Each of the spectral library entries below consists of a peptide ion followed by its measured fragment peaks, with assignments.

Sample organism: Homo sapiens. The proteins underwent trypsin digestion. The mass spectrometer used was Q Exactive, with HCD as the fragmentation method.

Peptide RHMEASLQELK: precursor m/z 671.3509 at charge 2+
110.070/27.7% [imm. H]
129.102/93.1% [y1-H2O]
130.086/45.9% [y1-NH3]
136.074/11.0%
147.113/80.9% [y1]
157.108/19.5%
175.119/20.4%
226.119/12.3%
242.184/9.3% [y2-H2O]
251.150/14.2%
258.108/21.4% [int QE]
260.197/78.5% [y2]
297.154/8.3%
347.657/8.5% [b6-H2O²⁺]
356.661/10.9% [b6²⁺]
371.230/21.7% [y3-H2O]
389.240/12.3% [y3]
404.198/10.1% [b7-H2O²⁺]
413.202/12.0% [b7²⁺]
421.718/27.2%
477.234/53.3% [b8²⁺]
500.281/41.9%
516.801/45.8%
541.756/65.2% [b9²⁺]
554.243/12.3% [b4]
625.282/10.4% [b5]
662.355/13.2%
662.835/37.2% [precursor-NH3²⁺]
694.299/10.1% [b6-H2O]
712.318/20.0% [b6]
797.411/13.8% [a7]
825.401/47.8% [b7]
925.459/11.8%
953.460/44.5% [b8]
1054.508/27.4% [a9]
1065.473/9.8% [b9-NH3]
1082.505/100.0% [b9]
1167.589/14.5% [y10-H2O]
1185.581/8.5% [y10]
1195.591/31.2% [b10]
Certainty: 99%